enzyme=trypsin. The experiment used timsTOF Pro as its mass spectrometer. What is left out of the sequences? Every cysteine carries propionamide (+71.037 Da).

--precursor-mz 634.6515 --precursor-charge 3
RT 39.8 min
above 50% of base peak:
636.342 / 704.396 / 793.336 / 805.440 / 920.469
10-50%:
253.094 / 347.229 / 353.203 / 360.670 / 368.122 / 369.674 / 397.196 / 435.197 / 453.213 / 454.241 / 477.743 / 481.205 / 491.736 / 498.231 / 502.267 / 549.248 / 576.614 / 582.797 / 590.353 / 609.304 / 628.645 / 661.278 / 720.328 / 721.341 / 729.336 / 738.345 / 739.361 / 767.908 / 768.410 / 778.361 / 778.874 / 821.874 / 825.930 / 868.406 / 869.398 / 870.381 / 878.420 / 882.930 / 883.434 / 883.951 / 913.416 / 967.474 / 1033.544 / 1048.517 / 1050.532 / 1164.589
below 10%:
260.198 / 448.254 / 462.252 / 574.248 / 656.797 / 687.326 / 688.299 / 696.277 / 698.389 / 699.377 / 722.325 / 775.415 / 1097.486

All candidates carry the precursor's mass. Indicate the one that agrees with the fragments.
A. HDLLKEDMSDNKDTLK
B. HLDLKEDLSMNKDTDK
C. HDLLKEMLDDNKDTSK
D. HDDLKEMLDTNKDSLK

Choice D (HDDLKEMLDTNKDSLK). Matched b and y ions per candidate: 7 for A, 2 for B, 3 for C and 27 for D.

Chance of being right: 0.99
What each peak is: {"b2": 253.094, "y2": 260.198, "y3": 347.229, "b6-H2O 2+": 360.670, "b3": 368.122, "b6 2+": 369.674, "b7 2+": 435.197, "a4": 453.213, "y4": 462.252, "b4": 481.205, "b8 2+": 491.736, "int(LKEM)": 502.267, "b9 2+": 549.248, "y10 2+": 582.797, "y5": 590.353, "b5": 609.304, "precursor-H2O 3+": 628.645, "b11 2+": 656.797, "y6": 704.396, "b6-H2O": 720.328, "b6": 738.345, "y13 2+": 767.908, "y13 2+ isotope": 768.410, "b13 2+": 778.361, "y7": 805.440, "b14 2+": 821.874, "b7": 869.398, "b15 2+": 878.420, "y15 2+": 882.930, "y15 2+ isotope": 883.434, "y8": 920.469, "y9": 1033.544, "b9": 1097.486, "y10": 1164.589}